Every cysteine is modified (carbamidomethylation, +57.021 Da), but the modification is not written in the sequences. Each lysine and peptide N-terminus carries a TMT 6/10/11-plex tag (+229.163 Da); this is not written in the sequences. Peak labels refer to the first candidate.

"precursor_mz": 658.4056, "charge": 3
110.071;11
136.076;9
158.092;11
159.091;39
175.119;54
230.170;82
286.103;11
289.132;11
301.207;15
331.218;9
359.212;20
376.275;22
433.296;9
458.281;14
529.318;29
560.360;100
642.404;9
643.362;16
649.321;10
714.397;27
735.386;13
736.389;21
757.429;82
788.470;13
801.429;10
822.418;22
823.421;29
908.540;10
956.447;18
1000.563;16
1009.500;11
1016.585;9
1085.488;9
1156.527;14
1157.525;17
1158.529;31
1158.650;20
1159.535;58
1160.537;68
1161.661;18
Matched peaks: y1 +K (376.275); y2 +G (433.296); cleaved tag (230.170)
Leading candidate: ILVVADNNKDGK (confidence 0.60)
Likely interfering peptide: ALDLDPSK, 2+, precursor 658.89. Ions: b3 (529.318); y3 (560.360); b4 (642.404); b5 (757.429); y5 (788.470); y7 (1016.585)

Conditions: Species of origin: Mus musculus. Sample conditions: strain: C57BL/6N; sex: male and female mixed in TMT set. The sample was digested using trypsin. Instrument and fragmentation method: Orbitrap Exploris 240, HCD.